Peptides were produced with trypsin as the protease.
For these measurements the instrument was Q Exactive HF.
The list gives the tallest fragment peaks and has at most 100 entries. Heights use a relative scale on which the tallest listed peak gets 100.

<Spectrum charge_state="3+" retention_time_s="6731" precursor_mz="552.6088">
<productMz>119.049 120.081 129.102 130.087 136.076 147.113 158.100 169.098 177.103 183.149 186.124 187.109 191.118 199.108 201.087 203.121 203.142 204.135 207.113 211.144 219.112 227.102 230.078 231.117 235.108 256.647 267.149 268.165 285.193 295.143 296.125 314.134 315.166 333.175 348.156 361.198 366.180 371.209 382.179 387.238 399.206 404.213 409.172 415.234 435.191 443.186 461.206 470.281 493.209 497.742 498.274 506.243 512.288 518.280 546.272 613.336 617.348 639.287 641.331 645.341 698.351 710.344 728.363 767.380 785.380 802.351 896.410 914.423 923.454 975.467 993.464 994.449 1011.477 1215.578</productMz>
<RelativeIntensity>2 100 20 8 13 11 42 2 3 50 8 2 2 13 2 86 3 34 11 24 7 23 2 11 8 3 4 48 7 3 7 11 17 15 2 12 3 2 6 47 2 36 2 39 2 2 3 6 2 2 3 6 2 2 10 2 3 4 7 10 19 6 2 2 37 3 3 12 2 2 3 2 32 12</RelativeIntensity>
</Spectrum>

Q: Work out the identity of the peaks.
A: 147.113 y1, 204.135 y2, 333.175 y3, 404.213 y4, 698.351 y6, 785.380 y7, 914.423 y8, 1011.477 y9, 506.243 y9++, 1215.578 y11, 231.117 b2, 498.274 b5, 645.341 b6, 129.102 y1-H2O, 130.087 y1-NH3, 186.124 y2-H2O, 187.109 y2-NH3, 315.166 y3-H2O, 896.410 y8-H2O, 993.464 y9-H2O, 994.449 y9-NH3, 203.121 a2, 470.281 a5, 617.348 a6, 183.149 int PL-CO, 191.118 int FA-CO, 199.108 int PE-CO, 201.087 int AE, 207.113 int SF-CO, 211.144 int PL, 219.112 int FA, 227.102 int PE, 235.108 int SF, 267.149 int FF-CO, 268.165 int PLG, 295.143 int FF, 296.125 int PES-H2O, 314.134 int PES, 348.156 int FAE, 366.180 int FFA, 415.234 int PLGF, 512.288 int PLGFP, 641.331 int PLGFPE, 120.081 Imm-F

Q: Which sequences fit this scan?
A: MVPLGFPESFFAEGK
ID confidence: 99%

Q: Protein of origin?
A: dTDP-4-keto-L-rhamnose reductase (rmlC, P95779), residues 46 to 60 (not unique: other genes encoding it, 1).

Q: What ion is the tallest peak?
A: That's Imm-F at m/z 120.081, in other words the immonium ion of phenylalanine.

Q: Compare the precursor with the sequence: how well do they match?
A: The theoretical value, m/z 552.6094, yields a relative error of -1.2 ppm.